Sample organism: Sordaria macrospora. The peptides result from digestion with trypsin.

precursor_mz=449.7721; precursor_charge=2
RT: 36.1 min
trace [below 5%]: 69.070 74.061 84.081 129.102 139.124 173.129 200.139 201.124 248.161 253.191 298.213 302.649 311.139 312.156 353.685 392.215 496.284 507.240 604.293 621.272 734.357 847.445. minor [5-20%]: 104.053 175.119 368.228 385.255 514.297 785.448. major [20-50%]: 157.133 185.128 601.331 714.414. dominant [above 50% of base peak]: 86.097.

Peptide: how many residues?
Number of residues: 8.

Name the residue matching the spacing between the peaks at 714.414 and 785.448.
The gap equals 71.034 and corresponds to alanine (A), which has a residue mass of 71.037.

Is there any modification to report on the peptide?
No, none to report.

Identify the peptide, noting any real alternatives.
IALSEPLR [high]

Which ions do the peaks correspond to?
ion	m/z
imm L/I	86.097
a2	157.133
internal-LS-CO	173.129
y1	175.119
b2	185.128
internal-LS	201.124
b3	298.213
y3-NH3	368.228
y3	385.255
y4-H2O	496.284
y5	601.331
y6	714.414
y7	785.448
Probable second peptide in the scan: RPHDDILITMPDGSTK (4+), giving y2 248.161, y4 392.215, y5 507.240, y6 604.293, b5 621.272, b6 734.357, b7 847.445